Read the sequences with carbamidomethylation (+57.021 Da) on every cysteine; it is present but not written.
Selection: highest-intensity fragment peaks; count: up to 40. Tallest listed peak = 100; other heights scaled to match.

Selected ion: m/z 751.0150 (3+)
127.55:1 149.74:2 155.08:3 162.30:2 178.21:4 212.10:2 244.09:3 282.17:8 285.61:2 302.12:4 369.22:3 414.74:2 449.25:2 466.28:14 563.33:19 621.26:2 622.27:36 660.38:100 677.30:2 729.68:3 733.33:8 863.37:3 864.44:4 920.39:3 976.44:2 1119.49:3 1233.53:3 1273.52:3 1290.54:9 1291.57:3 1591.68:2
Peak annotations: int GP 155.08, b2 244.09, y5++ 282.17, int PGM(ox) 302.12, y3 369.22, y4-NH3 449.25, y4 466.28, y5 563.33, y6 660.38, b6 677.30, prec-CH4SO+++ 729.68, b8 863.37, y8 864.44, b9 920.39, b12 1119.49, b14 1233.53, b15-NH3 1273.52, b15 1290.54, b18 1591.68
Candidates, best first:
- ENAPQHGEGAGAGGGPGM(ox)PPPPPR, probability 99%
Modified residues: oxidation on M18
Bond coverage: 12 of 23
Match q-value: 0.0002
From protein: Far upstream element-binding protein 3 isoform X1 (LOC113494229, A0A7E5VJ04)
Protein positions: 177-200
Taxon: Trichoplusia ni
Measured neutral mass: 2250.023 Da

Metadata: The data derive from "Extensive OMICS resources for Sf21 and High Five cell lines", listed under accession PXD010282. Species listed for the study: Spodoptera frugiperda and Trichoplusia ni. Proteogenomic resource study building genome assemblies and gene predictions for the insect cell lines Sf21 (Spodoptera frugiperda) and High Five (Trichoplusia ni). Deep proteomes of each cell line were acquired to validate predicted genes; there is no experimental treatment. The sample: strain: High Five; material: cells; extract: tryptic peptides, high pH reversed-phase prefractionated; method: MaxQuant Andromeda peak list, HCD FTMS. The proteins were cleaved with trypsin. Multiply charged fragments may be listed at their singly charged m/z, since the data were charge-deconvoluted.